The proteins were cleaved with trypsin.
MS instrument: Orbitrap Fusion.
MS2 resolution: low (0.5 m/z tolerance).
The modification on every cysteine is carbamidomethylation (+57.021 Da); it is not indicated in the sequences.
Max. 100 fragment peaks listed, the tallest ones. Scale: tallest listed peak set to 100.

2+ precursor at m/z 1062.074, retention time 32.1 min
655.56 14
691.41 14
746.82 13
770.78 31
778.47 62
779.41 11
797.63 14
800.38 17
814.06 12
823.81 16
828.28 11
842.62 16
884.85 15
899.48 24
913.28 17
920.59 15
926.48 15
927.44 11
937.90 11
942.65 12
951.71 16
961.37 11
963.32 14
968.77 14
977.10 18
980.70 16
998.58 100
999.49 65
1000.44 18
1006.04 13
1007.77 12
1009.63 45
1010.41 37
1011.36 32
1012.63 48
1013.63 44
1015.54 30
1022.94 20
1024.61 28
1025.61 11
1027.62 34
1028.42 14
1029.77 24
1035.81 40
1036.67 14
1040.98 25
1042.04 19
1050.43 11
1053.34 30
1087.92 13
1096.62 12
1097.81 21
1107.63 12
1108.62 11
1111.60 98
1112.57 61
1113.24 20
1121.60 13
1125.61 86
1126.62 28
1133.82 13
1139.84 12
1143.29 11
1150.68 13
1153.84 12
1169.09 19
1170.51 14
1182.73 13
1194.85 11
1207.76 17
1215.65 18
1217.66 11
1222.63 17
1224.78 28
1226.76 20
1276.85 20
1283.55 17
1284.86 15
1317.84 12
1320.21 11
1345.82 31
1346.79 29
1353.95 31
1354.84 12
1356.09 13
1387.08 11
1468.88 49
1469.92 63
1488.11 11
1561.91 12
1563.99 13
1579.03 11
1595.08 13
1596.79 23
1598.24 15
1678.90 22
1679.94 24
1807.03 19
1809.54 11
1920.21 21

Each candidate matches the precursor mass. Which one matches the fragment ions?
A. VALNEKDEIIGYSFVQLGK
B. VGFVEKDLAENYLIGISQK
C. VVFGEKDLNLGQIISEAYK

Answer: A

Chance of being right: 0.99
Annotation:
655.56: b6
691.41: y6
778.47: y7
779.41: y7 13C
899.48: b8
920.59: y16 2+
977.10: y17 2+
998.58: y9
999.49: y9 13C
1012.63: b9
1053.34: precursor-H2O 2+
1107.63: b10-H2O
1111.60: y10
1112.57: y10 13C
1125.61: b10
1126.62: b10 13C
1182.73: b11
1207.76: y11-NH3
1224.78: y11
1345.82: b12
1346.79: b12 13C
1353.95: y12
1354.84: y12 13C
1468.88: y13
1561.91: b14-H2O
1678.90: b15
1679.94: b15 13C
1807.03: b16
1920.21: b17